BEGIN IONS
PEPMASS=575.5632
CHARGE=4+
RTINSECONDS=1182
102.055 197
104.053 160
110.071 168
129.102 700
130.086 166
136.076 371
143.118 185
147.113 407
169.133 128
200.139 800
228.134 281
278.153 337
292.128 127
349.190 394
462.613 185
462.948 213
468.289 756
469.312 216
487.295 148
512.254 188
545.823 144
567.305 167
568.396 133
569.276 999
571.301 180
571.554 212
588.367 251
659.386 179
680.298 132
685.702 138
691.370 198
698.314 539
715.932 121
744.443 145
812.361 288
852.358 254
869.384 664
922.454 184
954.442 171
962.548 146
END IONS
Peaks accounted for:
  102.06 immonium E
  104.05 immonium M
  110.07 immonium H
  129.10 y1-H2O
  130.09 y1-NH3
  136.08 immonium Y
  147.11 y1
  200.14 a2
  228.13 b2
  278.15 y2
  292.13 int GYA
  349.19 y3
  469.31 b4
  512.25 y4
  545.82 b9++
  569.28 y5
  571.30 parent-NH3++++
  571.55 parent-NH3++++ isotope
  659.39 b12++
  691.37 y19+++
  698.31 y6
  715.93 b13++
  744.44 b14++
  812.36 y7
  852.36 y8-NH3
  869.38 y8
  962.55 b8
Likeliest peptide: NLKIVHEQKVAGLGNEGYAMK 0.99
Monoisotopic mass: 2298.2154 Da
Precursor error: +3.6 ppm
Share of listed intensity explained: 75%
Bonds covered: 13 of 20
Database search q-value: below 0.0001
From protein: beta-N-acetylhexosaminidase (Amuc_1032, B2UQX3)
Residues: 40-60
Taxon: Akkermansia muciniphila
Measured neutral mass: 2298.224 Da
Order not fixed by the main ion series: N1-L2, K3-I4, V5-Q8, V10-G12

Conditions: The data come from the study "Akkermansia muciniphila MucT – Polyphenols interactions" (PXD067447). Biological source: Akkermansia muciniphila ATCC BAA-835. Sample conditions: strain: MucT (ATCC BAA-835); material: cells; medium: basal medium; treatment: vehicle control; time: 21 h. The protease here was trypsin. Instrument used: Orbitrap Exploris 480. Fragmentation used: HCD.